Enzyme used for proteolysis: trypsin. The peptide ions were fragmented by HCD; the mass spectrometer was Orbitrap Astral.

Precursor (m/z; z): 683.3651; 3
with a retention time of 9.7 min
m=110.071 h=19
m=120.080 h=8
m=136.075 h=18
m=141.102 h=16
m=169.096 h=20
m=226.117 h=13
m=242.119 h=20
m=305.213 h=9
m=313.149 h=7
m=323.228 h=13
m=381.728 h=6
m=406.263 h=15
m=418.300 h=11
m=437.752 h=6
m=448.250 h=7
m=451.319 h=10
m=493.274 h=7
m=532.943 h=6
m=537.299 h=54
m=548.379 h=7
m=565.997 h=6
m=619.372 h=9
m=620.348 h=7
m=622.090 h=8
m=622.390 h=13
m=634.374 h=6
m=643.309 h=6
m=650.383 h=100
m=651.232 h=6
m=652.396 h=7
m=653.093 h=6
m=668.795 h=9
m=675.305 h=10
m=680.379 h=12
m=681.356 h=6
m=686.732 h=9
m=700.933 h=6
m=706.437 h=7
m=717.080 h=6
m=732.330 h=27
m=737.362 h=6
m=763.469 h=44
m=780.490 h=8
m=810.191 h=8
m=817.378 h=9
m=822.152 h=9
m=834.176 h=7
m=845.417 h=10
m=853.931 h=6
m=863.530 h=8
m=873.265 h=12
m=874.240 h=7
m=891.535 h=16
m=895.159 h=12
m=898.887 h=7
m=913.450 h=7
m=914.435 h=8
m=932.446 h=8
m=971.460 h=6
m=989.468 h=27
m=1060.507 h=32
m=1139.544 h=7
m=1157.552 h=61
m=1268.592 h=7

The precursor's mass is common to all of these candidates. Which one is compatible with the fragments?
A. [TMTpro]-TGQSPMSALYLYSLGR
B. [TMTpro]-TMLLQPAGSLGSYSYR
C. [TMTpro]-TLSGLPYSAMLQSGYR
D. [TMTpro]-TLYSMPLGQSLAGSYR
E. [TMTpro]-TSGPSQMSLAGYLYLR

B, sequence [TMTpro]-TMLLQPAGSLGSYSYR. For the b and y ions, the match counts are 1 for A, 13 for B, 1 for C, 1 for D and 1 for E.

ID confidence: very strong
Ion assignments: Imm-Y = 136.075; int PA-CO = 141.102; int PA = 169.096; int QP = 226.117; whole tag = 305.213; int PAGS = 313.149; b1 = 406.263; b2 = 537.299; a3 = 622.390; y12^2 = 643.309; b3 = 650.383; y5 = 675.305; y6 = 732.330; b4 = 763.469; y7 = 845.417; a5 = 863.530; b5 = 891.535; y8-H2O = 914.435; y8 = 932.446; y9-H2O = 971.460; y9 = 989.468; y10 = 1060.507; y11-H2O = 1139.544; y11 = 1157.552; y12-NH3 = 1268.592